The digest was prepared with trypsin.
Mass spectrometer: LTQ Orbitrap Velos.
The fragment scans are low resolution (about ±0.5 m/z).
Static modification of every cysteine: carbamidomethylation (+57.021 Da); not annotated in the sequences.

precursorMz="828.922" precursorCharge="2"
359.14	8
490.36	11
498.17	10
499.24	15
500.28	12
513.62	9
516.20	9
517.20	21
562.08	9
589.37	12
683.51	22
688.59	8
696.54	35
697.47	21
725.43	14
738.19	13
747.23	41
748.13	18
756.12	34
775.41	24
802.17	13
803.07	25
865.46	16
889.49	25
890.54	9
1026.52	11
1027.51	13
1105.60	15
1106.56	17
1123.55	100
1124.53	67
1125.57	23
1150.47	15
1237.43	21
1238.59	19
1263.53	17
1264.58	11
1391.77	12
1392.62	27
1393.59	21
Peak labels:
490.36: y_4
589.37: y_5 +V
775.41: y_7 +GE
889.49: y_8 +N
1026.52: y_9 +H
1123.55: y_10 +P
1237.43: y_11 +N
683.51: y_12++ +K
359.14: y_3-H2O
1105.60: y_10-H2O
1106.56: y_10-NH3
516.20: b_4-H2O
517.20: b_4-NH3
865.46: b_7-NH3
1150.47: b_10-NH3
1263.53: b_11-NH3
1391.77: b_12-H2O
1392.62: b_12-NH3
696.54: b_12-H2O++
756.12: b_13++ or y_13-H2O++
890.54: y_8 isotope
1124.53: y_10 isotope
1238.59: y_11 isotope
1264.58: b_11-NH3 isotope
1393.59: b_12-NH3 isotope
Candidates:
- QYKNPHNGEVIETK, probability 99%
Modified residues: none
Molecular formula: C72H113N21O24
Calculated monoisotopic mass: 1655.8267 Da
Share of listed intensity explained: 70%
Bond coverage: 8 of 13
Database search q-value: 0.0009